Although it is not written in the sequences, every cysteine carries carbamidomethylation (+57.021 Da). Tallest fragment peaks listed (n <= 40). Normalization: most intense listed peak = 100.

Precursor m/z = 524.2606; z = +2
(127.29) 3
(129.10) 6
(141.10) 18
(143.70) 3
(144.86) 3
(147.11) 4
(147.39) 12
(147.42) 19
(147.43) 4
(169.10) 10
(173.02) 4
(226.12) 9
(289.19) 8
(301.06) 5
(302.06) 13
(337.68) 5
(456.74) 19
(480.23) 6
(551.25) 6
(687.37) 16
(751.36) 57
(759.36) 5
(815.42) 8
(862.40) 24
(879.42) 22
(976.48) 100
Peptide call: APQSIM[+15.9949]DAAK [99%]
Modified residues: oxidation on M6
Elemental formula: C43H74N12O16S
Calculated monoisotopic mass: 1046.5066 Da
Backbone bonds with an ion: 6 of 9
Measured neutral mass: 1046.507 Da
Residues the ladder does not order: S4-I5, M6-D7
Fragment matches: y1 = 147.11, y3 = 289.19, y5 = 551.25, y7 = 751.36, y8 = 879.42, y9 = 976.48, b2 = 169.10, y1-18 = 129.10, y7-64 = 687.37, y8-64 = 815.42, y8-17 = 862.40, y9-17^2 = 480.23, a2 = 141.10, internal PQ = 226.12

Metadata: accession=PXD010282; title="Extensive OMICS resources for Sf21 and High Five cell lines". Species in the dataset: Spodoptera frugiperda and Trichoplusia ni. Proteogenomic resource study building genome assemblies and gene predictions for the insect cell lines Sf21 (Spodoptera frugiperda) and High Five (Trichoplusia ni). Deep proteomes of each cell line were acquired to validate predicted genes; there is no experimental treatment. Experimental condition: strain: High Five; material: cells; extract: tryptic peptides, high pH reversed-phase prefractionated; method: MaxQuant Andromeda peak list, HCD FTMS. Digest: trypsin. These are deconvoluted peaks, so an ion of higher charge, the precursor included, can appear at its 1+ m/z.